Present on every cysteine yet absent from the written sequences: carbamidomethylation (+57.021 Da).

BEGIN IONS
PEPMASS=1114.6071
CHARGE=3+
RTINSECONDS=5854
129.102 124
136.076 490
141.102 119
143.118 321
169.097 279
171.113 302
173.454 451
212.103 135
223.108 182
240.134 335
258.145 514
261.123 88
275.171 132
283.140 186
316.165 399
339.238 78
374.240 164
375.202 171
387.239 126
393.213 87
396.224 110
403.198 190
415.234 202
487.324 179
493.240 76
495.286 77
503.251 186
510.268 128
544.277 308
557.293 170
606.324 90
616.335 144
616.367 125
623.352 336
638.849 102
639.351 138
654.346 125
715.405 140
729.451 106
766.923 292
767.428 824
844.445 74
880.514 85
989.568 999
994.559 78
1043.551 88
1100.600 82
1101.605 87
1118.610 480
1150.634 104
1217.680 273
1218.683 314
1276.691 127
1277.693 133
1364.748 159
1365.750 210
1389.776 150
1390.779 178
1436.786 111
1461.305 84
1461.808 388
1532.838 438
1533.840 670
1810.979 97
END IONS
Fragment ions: y_2 275.171 | y_3 374.240 | y_4 487.324 | y_5 616.367 | y_6 729.451 | y_8 989.568 | y_8²⁺ 495.286 | y_9 1118.610 | y_10 1217.680 | y_11 1364.748 | y_13 1532.838 | y_13²⁺ 766.923 | y_19²⁺ 1101.605 | y_26²⁺ 1461.305 | b_2 171.113 | b_3 258.145 | b_10 1043.551 | y_1-H2O 129.102 | y_9-H2O 1100.600 | y_27-H2O²⁺ 1533.840 | b_3-H2O 240.134 | b_4-H2O 403.198 | a_2 143.118 | internal-PA-CO 141.102 | internal-PA 169.097 | internal-PN 212.103 | internal-YP 261.123 | internal-PNA 283.140 | internal-PAF 316.165 | internal-PIK 339.238 | internal-PNAL 396.224 | internal-PAFV 415.234 | internal-EPYL 503.251 | internal-PNALN 510.268 | internal-PAFVE 544.277 | internal-PYLEL 616.335 | internal-PNALNL 623.352 | internal-PIKAED 654.346 | internal-PYLELV 715.405 | imm Y 136.076 | y_10 M+1 1218.683 | y_11 M+1 1365.750
Possible identities:
1) GISYPNALNLPIKAEDIPAFVEPYLELVQK, 0.99
Theoretical neutral mass: 3340.7959 Da
Precursor mass error: +1.1 ppm
Intensity explained: 72%
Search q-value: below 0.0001
Precursor neutral mass: 3340.799 Da
Residues the ladder does not order: G1-I2, P5-L10, I12-I17, P18-A19, P23-Y24, Q29-K30

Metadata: Species listed for the study: Sulfurospirillum multivorans and Sulfurospirillum cavolei NBRC 109482. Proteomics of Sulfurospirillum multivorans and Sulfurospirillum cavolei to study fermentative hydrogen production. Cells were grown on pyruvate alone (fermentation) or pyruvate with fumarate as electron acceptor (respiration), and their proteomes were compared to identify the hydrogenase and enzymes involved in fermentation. Recorded for this sample: material: cells; extract: crude extract, short SDS gel cleanup. The digesting enzyme was trypsin. Spectra were acquired by HCD fragmentation; the instrument was Orbitrap Fusion.